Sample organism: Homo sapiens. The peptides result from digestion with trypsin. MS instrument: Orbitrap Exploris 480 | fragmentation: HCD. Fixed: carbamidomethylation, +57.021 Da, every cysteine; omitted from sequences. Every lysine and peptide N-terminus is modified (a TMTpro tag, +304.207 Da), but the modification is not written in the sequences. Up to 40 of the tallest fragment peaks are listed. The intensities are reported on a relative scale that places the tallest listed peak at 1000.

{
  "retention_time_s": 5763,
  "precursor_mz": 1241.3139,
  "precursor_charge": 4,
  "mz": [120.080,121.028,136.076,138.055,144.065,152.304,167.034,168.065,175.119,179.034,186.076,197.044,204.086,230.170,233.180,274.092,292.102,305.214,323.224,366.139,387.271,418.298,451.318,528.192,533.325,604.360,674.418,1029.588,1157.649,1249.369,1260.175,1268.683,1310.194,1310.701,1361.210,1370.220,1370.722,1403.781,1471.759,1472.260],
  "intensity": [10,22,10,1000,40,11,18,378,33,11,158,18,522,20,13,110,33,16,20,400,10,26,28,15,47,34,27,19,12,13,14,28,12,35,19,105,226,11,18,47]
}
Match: LDAPTNLQFVNETDSTVLVR, glycosylated (about 2426 Da of glycan, composition uncertain)
Confidence in the match: 90%
Measured neutral mass: 4961.226 Da
Ions assigned:
y1: 175.12
y3: 387.27
y6: 674.42
b1: 418.30
b2: 533.33
b3: 604.36
b7: 1029.59
b8: 1157.65
b10: 1403.78
oxonium HexNAc fragment: 138.06
oxonium HexNAc fragment: 144.07
oxonium HexNAc-2H2O: 168.07
oxonium HexNAc-H2O: 186.08
oxonium HexNAc: 204.09
oxonium HexHexNAc: 366.14
oxonium Hex2HexNAc: 528.19
Y0^2: 1268.68
Y1^2: 1370.22
Y2^2: 1471.76
imm(F): 120.08
intact tag: 305.21
Y1^2 isotope: 1370.72
Y2^2 isotope: 1472.26